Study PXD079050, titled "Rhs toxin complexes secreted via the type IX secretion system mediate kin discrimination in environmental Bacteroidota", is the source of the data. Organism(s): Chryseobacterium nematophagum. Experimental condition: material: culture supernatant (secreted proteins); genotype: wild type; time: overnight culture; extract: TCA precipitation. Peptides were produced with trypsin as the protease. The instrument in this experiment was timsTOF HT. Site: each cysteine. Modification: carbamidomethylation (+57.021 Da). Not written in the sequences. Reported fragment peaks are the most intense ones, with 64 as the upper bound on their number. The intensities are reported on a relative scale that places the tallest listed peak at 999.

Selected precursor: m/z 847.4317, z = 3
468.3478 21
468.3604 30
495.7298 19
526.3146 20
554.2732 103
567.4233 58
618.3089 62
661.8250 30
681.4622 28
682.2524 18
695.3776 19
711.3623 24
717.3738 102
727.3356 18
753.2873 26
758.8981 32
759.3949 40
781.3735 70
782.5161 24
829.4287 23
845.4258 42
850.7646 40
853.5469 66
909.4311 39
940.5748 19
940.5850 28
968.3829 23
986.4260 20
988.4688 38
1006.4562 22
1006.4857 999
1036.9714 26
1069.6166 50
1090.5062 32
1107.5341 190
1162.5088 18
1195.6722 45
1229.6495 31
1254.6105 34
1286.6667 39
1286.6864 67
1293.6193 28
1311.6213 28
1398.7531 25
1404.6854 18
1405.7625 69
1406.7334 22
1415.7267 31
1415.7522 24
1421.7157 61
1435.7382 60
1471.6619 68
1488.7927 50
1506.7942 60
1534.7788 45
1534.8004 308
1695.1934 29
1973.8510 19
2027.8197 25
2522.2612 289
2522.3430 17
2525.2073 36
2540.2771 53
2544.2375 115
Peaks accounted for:
- 618.3089: y5
- 781.3735: y6
- 909.4311: y7
- 1006.4857: y8
- 1107.5341: y9
- 554.2732: y9++
- 1254.6105: y10
- 1311.6213: y11
- 1471.6619: y12
- 1973.8510: y17
- 1036.9714: y18++
- 468.3604: b4
- 567.4233: b5
- 681.4622: b6
- 782.5161: b7
- 853.5469: b8
- 940.5850: b9
- 1069.6166: b10
- 1229.6495: b11
- 1286.6864: b12
- 717.3738: b13++
- 1534.8004: b14
- 988.4688: y8-H2O
- 1090.5062: y9-NH3
- 1293.6193: y11-H2O
- 727.3356: y12-H2O++
- 526.3146: b10-H2O++
- 1415.7267: b13-H2O
- 758.8981: b14-H2O++
- 759.3949: b14-NH3++
- 1506.7942: a14
- 2540.2771: precursor
Candidate: KILIVNTASECGFTPQYNDLEK (99%)
Modifications: only the fixed ones; Formula: C112H178N28O37S; Calculated monoisotopic mass: 2539.2628 Da; Error: +4.1 ppm; Bonds covered: 14 of 21; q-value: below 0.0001; Protein: Glutathione peroxidase (D1632_11630, A0A3M7L8D3); Species: Chryseobacterium nematophagum; Measured neutral mass: 2539.273 Da